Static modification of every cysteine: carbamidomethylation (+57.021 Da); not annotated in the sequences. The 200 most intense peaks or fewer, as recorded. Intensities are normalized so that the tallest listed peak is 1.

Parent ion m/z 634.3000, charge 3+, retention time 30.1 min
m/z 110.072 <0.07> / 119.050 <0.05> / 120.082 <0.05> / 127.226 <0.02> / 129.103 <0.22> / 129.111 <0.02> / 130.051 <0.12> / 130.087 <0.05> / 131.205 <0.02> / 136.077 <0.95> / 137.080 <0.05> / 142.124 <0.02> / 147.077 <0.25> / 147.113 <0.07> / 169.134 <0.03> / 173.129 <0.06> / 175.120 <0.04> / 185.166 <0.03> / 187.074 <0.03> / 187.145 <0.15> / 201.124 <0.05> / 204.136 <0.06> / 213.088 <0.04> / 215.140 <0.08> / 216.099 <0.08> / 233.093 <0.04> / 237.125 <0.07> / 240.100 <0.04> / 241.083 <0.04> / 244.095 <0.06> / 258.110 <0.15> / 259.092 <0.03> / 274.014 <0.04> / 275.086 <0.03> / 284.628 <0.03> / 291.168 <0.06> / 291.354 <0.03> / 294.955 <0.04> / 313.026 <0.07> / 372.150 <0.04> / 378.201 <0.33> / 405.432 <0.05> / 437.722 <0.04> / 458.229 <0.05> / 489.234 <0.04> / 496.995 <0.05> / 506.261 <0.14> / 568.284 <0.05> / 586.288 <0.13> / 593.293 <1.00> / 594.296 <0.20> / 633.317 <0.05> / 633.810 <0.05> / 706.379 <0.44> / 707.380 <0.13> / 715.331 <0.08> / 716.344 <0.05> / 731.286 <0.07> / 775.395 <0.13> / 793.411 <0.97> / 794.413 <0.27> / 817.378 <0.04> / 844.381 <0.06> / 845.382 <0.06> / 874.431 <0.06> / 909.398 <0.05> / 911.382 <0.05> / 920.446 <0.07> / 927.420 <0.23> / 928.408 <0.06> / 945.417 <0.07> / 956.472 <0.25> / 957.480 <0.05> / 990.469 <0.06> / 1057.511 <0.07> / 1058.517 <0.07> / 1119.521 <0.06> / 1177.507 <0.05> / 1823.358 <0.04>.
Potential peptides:
  ITNEQEETYSLSQSSGK [confident, 99%]
Modified residues: none; Monoisotopic mass: 1899.8698 Da; Precursor error: +4.4 ppm; Bond coverage: 14 of 16; Protein: Shugoshin 2 (SGO2, Q562F6); Species: Homo sapiens; Neutral mass: 1899.878 Da
Peaks accounted for:
129.103: y1-H2O
130.087: y1-NH3
136.077: imm Y
137.080: imm Y 13C
147.113: y1
173.129: internal SL-CO
187.145: a2
201.124: internal SL
204.136: y2
215.140: b2
216.099: internal TN
240.100: internal EQ-H2O
241.083: internal EE-H2O
244.095: internal NE
258.110: internal EQ
259.092: internal EE
291.168: y3
378.201: y4
458.229: b4
489.234: y5-NH3
506.261: y5
568.284: b5-H2O
586.288: b5
593.293: y6
594.296: y6 13C
706.379: y7
707.380: y7 13C
715.331: b6
775.395: y8-H2O
793.411: y8
794.413: y8 13C
844.381: b7
845.382: b7 13C
927.420: b8-H2O
945.417: b8
956.472: y9
957.480: y9 13C
1057.511: y10
1058.517: y10 13C
1177.507: b10-H2O

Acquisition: The sample was taken from Homo sapiens. Proteolysis was carried out with trypsin. Note that fragmentation was by HCD.